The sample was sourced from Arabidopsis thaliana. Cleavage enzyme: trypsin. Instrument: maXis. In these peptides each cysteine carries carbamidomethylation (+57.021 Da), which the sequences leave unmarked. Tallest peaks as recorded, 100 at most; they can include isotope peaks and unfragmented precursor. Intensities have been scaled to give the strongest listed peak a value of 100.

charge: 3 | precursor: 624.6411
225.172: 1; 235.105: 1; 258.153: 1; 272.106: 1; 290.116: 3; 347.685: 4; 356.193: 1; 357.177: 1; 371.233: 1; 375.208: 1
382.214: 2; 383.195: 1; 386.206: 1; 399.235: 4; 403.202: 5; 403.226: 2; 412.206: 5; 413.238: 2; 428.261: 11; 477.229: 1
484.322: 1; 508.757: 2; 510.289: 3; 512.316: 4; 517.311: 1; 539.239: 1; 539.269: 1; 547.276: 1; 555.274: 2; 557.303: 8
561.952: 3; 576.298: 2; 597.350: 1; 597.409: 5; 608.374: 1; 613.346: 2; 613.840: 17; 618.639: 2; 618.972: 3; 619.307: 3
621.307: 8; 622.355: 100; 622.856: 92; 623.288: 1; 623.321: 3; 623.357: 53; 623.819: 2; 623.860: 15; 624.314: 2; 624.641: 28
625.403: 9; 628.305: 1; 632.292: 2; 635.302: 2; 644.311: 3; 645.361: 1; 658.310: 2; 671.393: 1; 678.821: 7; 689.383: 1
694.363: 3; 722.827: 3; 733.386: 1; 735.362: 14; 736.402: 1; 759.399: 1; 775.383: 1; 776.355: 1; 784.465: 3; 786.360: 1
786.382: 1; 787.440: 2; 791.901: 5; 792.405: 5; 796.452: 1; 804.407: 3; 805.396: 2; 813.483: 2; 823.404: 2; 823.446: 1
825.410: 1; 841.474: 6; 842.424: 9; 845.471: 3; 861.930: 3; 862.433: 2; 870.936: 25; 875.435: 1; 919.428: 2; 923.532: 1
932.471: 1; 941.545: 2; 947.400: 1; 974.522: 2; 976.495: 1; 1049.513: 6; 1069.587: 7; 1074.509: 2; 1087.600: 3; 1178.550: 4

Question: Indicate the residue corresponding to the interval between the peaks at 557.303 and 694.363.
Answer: Gap: 137.060 | Match: histidine (H) | Residue mass: 137.059

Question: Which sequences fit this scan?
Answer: MGTLIDRFDEHEGPVR
Match probability: 0.99

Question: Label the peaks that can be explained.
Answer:
mz,ion
272.106,b3-H2O
290.116,b3
347.685,y6^2
375.208,a4
383.195,internal EGPV
403.202,b4
412.206,y7^2
428.261,y4
557.303,y5
561.952,y14^3
618.639,precursor-H2O^3
618.972,precursor-NH3^3
619.307,precursor-NH3^3 isotope
621.307,y10^2
624.641,precursor^3
658.310,b11^2
678.821,y11^2
694.363,y6
722.827,b12^2
735.362,y12^2
791.901,y13^2
792.405,y13^2 isotope
805.396,y7-H2O
823.404,y7
842.424,y14^2
861.930,y15-H2O^2
862.433,y15-H2O^2 isotope
870.936,y15^2
1049.513,b9
1178.550,b10